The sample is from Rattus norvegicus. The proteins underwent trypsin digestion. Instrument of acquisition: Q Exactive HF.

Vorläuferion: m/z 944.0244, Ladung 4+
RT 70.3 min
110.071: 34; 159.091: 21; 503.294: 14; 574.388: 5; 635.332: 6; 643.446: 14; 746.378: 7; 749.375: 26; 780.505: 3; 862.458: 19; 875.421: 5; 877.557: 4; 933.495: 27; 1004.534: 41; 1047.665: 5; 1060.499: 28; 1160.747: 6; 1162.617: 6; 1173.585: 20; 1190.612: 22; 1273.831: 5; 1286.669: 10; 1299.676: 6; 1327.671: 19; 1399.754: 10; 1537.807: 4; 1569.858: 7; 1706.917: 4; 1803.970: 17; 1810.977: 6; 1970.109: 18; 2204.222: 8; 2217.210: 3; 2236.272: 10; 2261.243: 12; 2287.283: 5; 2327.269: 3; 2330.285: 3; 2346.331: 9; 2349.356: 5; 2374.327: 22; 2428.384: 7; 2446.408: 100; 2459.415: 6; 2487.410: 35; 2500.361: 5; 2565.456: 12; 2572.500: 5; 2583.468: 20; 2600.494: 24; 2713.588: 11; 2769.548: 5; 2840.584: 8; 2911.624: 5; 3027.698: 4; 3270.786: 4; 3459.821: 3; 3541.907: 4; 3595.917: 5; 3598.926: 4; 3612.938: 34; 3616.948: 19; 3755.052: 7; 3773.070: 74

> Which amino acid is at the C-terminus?
R, arginine.

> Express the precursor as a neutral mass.
A neutral mass of 3772.068 Da follows from (m/z − 1.00728) × 4.

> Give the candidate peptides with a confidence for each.
- (+304.21)-GSGENLAAWHPIK(+304.21)PHGILILGQEQDTLGGR	99%

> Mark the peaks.
y20	2446.408
precursor	3773.070
b8	1004.534
b18	2487.410
immonium H	110.071
y10	1060.499
b7	933.495
b5	749.375
b19	2600.494
b9	1190.612
b17	2374.327
immonium W	159.091
y11	1173.585
y21	2583.468
b6	862.458
b10	1327.671
b13	1970.109
y17	1803.970
internal-PIK(+304.21)	643.446
y5	503.294
y21-H2O	2565.456
b16	2261.243
b20	2713.588
y12	1286.669
y18	2236.272
y13	1399.754
a17	2346.331
y23	2840.584
b15	2204.222
y20-H2O	2428.384
y15	1569.858
y7	746.378
a10	1299.676
a18	2459.415
b4	635.332
a9	1162.617
y19	2349.356
a19	2572.500
y24	2911.624
y22	2769.548
y8	875.421
internal-PIK(+304.21)PH	877.557
b25	3270.786
b12	1537.807
b23	3027.698
y16	1706.917
internal-HPIK(+304.21)	780.505

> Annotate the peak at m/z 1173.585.
At m/z 1173.585 the ion is y11, which denotes the last 11 residues (LGQEQDTLGGR), charge 1+.

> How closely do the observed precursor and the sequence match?
Compared with the calculated m/z (944.0240), the error amounts to +0.4 ppm.

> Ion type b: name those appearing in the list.
b4, b5, b6, b7, b8, b9, b10, b12, b13, b15, b16, b17, b18, b19, b20, b23 and b25.

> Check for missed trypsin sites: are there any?
No, none.